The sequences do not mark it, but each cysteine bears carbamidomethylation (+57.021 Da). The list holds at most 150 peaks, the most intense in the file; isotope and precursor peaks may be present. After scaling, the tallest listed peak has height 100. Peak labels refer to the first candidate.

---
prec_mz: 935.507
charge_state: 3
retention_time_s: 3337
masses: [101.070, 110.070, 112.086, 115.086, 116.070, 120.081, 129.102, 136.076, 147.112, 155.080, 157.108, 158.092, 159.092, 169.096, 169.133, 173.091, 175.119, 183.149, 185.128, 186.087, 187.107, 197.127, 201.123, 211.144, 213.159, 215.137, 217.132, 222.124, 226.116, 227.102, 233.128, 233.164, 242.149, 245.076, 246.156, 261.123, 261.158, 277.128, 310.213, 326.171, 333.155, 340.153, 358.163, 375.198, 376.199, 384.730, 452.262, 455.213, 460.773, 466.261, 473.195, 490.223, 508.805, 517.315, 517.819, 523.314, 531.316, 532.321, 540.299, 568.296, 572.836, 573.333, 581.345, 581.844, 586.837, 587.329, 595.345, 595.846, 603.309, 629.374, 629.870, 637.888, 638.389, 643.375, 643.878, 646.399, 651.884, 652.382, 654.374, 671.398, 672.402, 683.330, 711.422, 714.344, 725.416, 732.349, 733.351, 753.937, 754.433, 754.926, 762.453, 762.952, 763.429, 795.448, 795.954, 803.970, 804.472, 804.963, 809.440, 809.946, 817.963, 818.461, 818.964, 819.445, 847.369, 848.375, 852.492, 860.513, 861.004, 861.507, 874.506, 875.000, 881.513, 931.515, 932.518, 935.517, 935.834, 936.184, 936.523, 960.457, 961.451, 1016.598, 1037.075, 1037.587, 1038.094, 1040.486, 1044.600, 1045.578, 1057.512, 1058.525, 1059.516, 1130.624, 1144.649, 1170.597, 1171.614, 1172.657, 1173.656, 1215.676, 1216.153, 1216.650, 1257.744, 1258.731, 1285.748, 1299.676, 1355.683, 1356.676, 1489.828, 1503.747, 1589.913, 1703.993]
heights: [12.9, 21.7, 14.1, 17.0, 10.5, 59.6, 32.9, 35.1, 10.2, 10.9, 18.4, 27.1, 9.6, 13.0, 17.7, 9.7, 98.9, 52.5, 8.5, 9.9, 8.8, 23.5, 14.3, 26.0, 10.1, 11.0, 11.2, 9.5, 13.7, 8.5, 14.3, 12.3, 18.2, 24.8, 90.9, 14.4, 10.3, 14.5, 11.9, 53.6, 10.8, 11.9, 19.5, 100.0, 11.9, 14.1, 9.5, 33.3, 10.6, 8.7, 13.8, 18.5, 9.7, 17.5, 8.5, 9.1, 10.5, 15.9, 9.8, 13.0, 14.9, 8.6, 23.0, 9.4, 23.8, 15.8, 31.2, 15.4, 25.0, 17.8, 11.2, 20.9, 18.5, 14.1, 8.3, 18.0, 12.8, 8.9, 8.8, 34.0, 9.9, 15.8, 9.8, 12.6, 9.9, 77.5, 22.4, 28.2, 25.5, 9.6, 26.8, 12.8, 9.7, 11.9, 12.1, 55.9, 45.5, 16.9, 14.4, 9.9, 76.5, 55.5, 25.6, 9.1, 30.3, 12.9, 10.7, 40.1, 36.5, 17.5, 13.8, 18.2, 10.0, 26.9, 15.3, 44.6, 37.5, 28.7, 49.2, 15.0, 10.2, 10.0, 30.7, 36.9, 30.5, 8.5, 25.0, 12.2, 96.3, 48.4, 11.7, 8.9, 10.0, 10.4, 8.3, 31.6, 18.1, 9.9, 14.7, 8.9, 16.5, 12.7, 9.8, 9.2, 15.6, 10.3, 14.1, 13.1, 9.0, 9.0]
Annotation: 175.119 y1 +R, 246.156 y2 +A, 375.198 y3 +E, 490.223 y4 +D, 603.309 y5 +I, 732.349 y6 +E, 847.369 y7 +D, 960.457 y8 +L, 1057.512 y9 +P, 1170.597 y10 +I, 1355.683 y12 +GQ, 532.321 b4, 531.316 b8++, 595.345 b9++ +Q, 651.884 b10++ +I, 725.416 b11++ +F, 753.937 b12++ +G, 817.963 b13++ +Q, 874.506 b14++ +I, 1037.075 b17++ +PLD, 1215.676 b20++ +EID, 157.108 y1-H2O, 158.092 y1-NH3, 473.195 y4-NH3, 714.344 y6-H2O, 358.163 y6-NH3++, 1040.486 y9-NH3, 120.081 b2-NH3++, 671.398 b5-NH3, 384.730 b6-NH3++, 931.515 b7-NH3, 466.261 b7-NH3++, 1044.600 b8-NH3, 1172.657 b9-NH3, 586.837 b9-NH3++, 1285.748 b10-NH3, 643.375 b10-NH3++, 1489.828 b12-NH3, 809.440 b13-NH3++, 183.149 int(IP-CO), 186.087 int(GQ), 211.144 int(IP), 213.159 int(VL), 233.128 int(PY-CO), 233.164 int(IF-CO), 242.149 int(LQ), 245.076 int(DE), 261.123 int(PY), 261.158 int(IF), 326.171 int(PLD), 333.155 int(FGQ), 455.213 int(PLDE), 568.296 int(PLDEI), 101.070 Q immonium, 112.086 R-NH3 immonium, 136.076 Y immonium, 376.199 y3 iso1, 595.846 b9++ iso1, 643.878 b10-NH3++ iso1, 652.382 b10++ iso1, 672.402 b5-NH3 iso1, 733.351 y6 iso1, 754.433 b12++ iso1, 809.946 b13-NH3++ iso1, 818.461 b13++ iso1, 818.964 b13++ iso2, 848.375 y7 iso1, 875.000 b14++ iso1, 932.518 b7-NH3 iso1, 1058.525 y9 iso1, 1173.656 b9-NH3 iso1, 1356.676 y12 iso1
Matches:
1) RVLYRPYLQIFGQIPLDEIDEAR: 0.99
Mods: none
Chemical formula: C129H202N34O36
Bond coverage: 16 of 22
Neutral mass: 2803.499 Da

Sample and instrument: Experimental condition: run type: standard. MS/MS fragmentation: HCD. Origin: chemical peptide synthesis.